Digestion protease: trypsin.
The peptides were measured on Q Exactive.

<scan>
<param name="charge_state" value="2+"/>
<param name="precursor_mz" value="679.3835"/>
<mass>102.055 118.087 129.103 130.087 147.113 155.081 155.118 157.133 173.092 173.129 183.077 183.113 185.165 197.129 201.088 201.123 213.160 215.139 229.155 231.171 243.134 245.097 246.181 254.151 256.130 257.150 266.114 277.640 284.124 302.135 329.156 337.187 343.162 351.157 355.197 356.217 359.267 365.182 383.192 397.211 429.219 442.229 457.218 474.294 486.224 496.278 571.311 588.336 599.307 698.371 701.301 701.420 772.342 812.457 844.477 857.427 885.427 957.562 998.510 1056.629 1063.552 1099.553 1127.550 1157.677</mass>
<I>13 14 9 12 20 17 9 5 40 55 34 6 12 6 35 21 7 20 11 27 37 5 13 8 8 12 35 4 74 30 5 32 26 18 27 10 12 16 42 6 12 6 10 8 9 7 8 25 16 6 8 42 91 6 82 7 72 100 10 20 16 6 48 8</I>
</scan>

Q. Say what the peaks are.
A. 102.055 = a1, 129.103 = y1-H2O, 130.087 = y1-NH3, 147.113 = y1, 173.092 = a2, 173.129 = internal TV-CO, 183.077 = b2-H2O, 183.113 = internal TV-H2O, 185.165 = internal VL-CO, 201.088 = b2, 201.123 = internal TV, 213.160 = internal VL, 229.155 = y2-NH3, 246.181 = y2, 257.150 = internal LE(+14.02), 284.124 = b3-H2O, 302.135 = b3, 343.162 = internal LND, 356.217 = internal VLE(+14.02), 359.267 = y3, 383.192 = b4-H2O, 442.229 = internal NDLV, 474.294 = y4, 486.224 = internal E(+14.02)LND, 496.278 = b5-H2O, 571.311 = y5-NH3, 588.336 = y5, 701.420 = y6, 844.477 = y7, 957.562 = y8, 1056.629 = y9, 1157.677 = y10

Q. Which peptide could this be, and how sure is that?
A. EATVLE(+14.02)LNDLVK (probable, 90%)

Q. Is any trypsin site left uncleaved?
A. The peptide contains none.

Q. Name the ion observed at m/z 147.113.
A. m/z 147.113 is y1: the last residue (K), charge 1+.